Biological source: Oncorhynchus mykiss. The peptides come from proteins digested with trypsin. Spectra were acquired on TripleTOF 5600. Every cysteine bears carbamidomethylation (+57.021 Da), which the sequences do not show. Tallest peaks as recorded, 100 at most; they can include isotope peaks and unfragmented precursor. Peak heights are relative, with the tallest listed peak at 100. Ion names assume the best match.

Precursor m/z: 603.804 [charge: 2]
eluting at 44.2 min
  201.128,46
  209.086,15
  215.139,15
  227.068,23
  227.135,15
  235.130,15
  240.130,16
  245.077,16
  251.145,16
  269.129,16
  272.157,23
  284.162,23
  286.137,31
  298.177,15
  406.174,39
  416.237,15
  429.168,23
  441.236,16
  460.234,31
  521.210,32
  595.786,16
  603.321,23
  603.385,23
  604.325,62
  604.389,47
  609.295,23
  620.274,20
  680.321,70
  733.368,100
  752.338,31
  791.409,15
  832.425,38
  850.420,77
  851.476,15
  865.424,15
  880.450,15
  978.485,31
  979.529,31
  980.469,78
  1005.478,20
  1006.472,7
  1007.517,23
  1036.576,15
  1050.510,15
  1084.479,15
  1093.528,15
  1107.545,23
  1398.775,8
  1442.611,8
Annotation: 286.137 -> b3, 609.295 -> y5, 680.321 -> y6, 832.425 -> y8-H2O, 850.420 -> y8, 978.485 -> y10, 1107.545 -> y11
Call: VEGAGLAAEDFK
Probability: 0.99
Calculated monoisotopic mass: 1205.5928 Da
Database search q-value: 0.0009
Order not shown by the fragments: G5-L6, A8-K12